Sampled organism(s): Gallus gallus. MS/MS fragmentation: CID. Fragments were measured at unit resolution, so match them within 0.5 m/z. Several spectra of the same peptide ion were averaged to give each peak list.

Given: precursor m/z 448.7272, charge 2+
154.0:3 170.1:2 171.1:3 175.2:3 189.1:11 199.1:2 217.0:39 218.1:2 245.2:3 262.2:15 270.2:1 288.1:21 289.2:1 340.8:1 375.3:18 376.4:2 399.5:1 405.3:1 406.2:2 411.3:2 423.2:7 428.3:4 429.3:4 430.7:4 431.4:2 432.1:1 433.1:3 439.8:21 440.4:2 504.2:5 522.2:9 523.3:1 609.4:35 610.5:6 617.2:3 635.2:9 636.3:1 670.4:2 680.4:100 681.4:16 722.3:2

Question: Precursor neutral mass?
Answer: 895.440 Da, calculated as (m/z − 1.00728) × 2.

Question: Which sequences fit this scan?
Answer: SEAYAISR (99%)

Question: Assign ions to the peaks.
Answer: y1 = 175.2, a2 = 189.1, b2 = 217.0, y2-NH3 = 245.2, y2 = 262.2, b3 = 288.1, y3 = 375.3, y3 isotope = 376.4, a4 = 423.2, y4-H2O = 428.3, b4-H2O = 433.1, parent-H2O++ = 439.8, b5-H2O = 504.2, b5 = 522.2, b5 isotope = 523.3, y5 = 609.4, y5 isotope = 610.5, b6-H2O = 617.2, b6 = 635.2, b6 isotope = 636.3, y6 = 680.4, y6 isotope = 681.4, b7 = 722.3

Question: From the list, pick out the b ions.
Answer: b2, b3, b5, b6 and b7.

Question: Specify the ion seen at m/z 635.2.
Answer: The annotation at m/z 635.2 is b6, which stands for the first 6 residues (SEAYAI), charge 1+.

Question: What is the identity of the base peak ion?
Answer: The ion observed at m/z 680.4 is y6. It represents the last 6 residues (AYAISR), charge 1+.

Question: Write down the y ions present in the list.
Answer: y1, y2, y3, y5 and y6.